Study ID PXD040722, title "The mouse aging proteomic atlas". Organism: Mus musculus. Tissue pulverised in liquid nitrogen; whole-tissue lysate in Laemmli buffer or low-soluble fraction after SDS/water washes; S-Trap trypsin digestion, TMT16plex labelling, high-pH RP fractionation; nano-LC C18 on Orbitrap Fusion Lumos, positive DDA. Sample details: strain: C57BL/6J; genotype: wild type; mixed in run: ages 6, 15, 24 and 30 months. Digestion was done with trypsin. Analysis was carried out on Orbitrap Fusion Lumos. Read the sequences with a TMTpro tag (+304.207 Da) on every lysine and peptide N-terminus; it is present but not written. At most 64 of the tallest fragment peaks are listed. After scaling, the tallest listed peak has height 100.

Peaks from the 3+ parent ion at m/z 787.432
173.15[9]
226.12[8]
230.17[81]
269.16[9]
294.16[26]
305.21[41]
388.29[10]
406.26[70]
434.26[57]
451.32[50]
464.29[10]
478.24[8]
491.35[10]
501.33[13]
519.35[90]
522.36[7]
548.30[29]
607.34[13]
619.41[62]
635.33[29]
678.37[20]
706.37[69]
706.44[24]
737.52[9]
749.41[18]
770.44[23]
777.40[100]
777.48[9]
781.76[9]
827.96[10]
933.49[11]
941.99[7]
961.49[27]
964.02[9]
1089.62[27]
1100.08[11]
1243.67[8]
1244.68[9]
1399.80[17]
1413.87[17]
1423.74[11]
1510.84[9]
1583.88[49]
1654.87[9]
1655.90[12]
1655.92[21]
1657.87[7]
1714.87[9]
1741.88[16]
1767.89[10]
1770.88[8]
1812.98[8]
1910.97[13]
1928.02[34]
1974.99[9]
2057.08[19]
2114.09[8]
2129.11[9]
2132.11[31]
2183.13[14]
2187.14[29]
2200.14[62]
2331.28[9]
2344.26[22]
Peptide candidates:
1. ENSAAPSPGRPQSASPAK	confident
Modifications: only the fixed ones | Chemical formula: C88[13C]14H168N26[15N]4O33 | Monoisotopic mass: 2359.2741 Da | Intensity explained: 53% | Bonds covered: 12 of 17 | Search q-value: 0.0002 | Observed mass: 2359.274 Da
Assignments: 451.32 (y1 +K), 522.36 (y2 +A), 619.41 (y3 +P), 706.44 (y4 +S), 777.48 (y5 +A), 1089.62 (y8 +PQS), 1399.80 (y11 +PGR), 1583.88 (y13 +PS), 827.96 (y14 2+ +A), 1812.98 (y16 +SA), 964.02 (y17 2+ +N), 434.26 (b1 +E), 548.30 (b2 +N), 635.33 (b3 +S), 706.37 (b4 +A), 777.40 (b5 +A), 961.49 (b7 +PS), 1741.88 (b15), 406.26 (a1), 607.34 (a3), 678.37 (a4), 749.41 (a5), 933.49 (a7), 781.76 (precursor-NH3 3+), 226.12 (internal PQ), 305.21 (cleaved tag)